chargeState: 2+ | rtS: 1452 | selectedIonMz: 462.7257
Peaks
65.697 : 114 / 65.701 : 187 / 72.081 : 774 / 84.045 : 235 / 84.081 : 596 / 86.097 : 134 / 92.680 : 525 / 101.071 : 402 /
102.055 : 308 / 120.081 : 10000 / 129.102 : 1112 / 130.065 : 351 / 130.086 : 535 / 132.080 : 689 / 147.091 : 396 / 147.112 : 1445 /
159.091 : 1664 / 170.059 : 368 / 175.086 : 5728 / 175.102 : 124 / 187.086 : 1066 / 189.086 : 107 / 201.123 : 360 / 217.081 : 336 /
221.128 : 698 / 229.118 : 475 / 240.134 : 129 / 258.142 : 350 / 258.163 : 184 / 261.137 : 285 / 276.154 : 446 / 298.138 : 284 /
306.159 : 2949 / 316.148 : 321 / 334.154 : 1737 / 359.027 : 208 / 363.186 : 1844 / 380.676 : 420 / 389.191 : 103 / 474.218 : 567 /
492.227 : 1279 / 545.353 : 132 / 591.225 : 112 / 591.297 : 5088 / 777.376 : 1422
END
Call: FWVESEK
P(correct): 99%
Other possibilities: none
PTMs: none | Formula: C44H61N9O13 | Monoisotopic mass: 923.4389 Da | Intensity explained: 75% | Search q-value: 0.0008 | Measured neutral mass: 923.437 Da | Residues the ladder does not order: none
Marked peaks:
y_1: 147.112
y_2: 276.154
y_3: 363.186
y_4: 492.227
y_5: 591.297
y_6: 777.376
y_6 2+: 389.191
b_2: 334.154
y_1-H2O: 129.102
y_1-NH3: 130.086
y_2-H2O: 258.142
y_4-H2O: 474.218
y_6-NH3 2+: 380.676
a_2: 306.159
int ES-CO: 189.086
int VE-CO: 201.123
int ES: 217.081
int VE: 229.118
int VES-H2O: 298.138
int VES: 316.148
imm V: 72.081
imm E-H2O: 84.045
imm K-NH3: 84.081
imm E: 102.055
imm F: 120.081
imm W: 159.091

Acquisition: Conditions of this sample: method: data-dependent acquisition. Peptides were produced with trypsin as the protease. Fragmentation: HCD.